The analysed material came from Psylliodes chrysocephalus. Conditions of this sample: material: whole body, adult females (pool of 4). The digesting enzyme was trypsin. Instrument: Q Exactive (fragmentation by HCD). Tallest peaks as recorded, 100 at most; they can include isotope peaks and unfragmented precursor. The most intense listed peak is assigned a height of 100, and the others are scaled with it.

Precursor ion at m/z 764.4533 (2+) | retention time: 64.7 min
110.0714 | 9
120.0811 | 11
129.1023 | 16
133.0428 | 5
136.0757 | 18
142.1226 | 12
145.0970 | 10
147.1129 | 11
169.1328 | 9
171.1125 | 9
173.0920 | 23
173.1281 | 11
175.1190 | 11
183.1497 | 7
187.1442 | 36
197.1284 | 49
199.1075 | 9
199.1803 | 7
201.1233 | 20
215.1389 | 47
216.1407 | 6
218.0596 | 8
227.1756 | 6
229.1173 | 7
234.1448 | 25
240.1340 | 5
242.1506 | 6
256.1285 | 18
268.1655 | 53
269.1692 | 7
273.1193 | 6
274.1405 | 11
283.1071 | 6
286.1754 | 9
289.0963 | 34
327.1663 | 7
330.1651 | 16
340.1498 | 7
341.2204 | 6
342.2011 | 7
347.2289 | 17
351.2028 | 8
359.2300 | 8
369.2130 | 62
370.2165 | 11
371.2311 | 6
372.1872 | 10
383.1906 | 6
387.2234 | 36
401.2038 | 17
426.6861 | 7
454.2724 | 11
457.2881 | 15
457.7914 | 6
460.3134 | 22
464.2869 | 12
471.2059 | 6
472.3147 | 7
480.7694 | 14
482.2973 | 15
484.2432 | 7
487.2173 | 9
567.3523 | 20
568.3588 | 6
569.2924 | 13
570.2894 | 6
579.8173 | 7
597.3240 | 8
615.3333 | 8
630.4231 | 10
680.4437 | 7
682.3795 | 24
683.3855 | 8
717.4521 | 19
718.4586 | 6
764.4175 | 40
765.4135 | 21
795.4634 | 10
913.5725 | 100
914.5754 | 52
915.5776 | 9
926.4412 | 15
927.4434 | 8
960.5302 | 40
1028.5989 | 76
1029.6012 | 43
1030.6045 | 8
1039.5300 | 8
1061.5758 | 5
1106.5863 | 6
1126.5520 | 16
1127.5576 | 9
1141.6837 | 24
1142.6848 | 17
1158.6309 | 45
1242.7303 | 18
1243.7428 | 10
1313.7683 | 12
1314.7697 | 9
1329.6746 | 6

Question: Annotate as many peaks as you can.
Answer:
147.1129,y_1
234.1448,y_2
347.2289,y_3
460.3134,y_4
630.4231,y_6
717.4521,y_7
359.2300,y_7^2
913.5725,y_9
457.2881,y_9^2
1028.5989,y_10
1141.6837,y_11
1242.7303,y_12
1313.7683,y_13
215.1389,b_2
286.1754,b_3
387.2234,b_4
615.3333,b_6
129.1023,y_1-18
197.1284,b_2-18
268.1655,b_3-18
369.2130,b_4-18
482.2973,b_5-18
597.3240,b_6-18
187.1442,a_2
145.0970,TA-28 internal
171.1125,GI internal
173.0920,TA internal
173.1281,IS-28 internal
199.1803,II-28 internal
201.1233,IS internal
227.1756,II internal
229.1173,ID internal
256.1285,TAT-18 internal
274.1405,TAT internal
330.1651,TID internal
371.2311,SGII internal
401.2038,ATID internal
567.3523,PVSGII internal
216.1407,b_2 isotope
269.1692,b_3-18 isotope
370.2165,b_4-18 isotope
457.7914,y_9^2 isotope
568.3588,PVSGII internal isotope
718.4586,y_7 isotope
914.5754,y_9 isotope
915.5776,y_9 2nd isotope
1029.6012,y_10 isotope
1030.6045,y_10 2nd isotope
1142.6848,y_11 isotope
1243.7428,y_12 isotope
1314.7697,y_13 isotope

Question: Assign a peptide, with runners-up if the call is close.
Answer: LTATIDPVSGIIISK
Confidence in the match: 99%

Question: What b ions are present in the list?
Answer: b2, b3, b4 and b6.

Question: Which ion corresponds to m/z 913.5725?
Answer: m/z 913.5725 is identified as y_9, representing the last 9 residues (PVSGIIISK), charge 1+.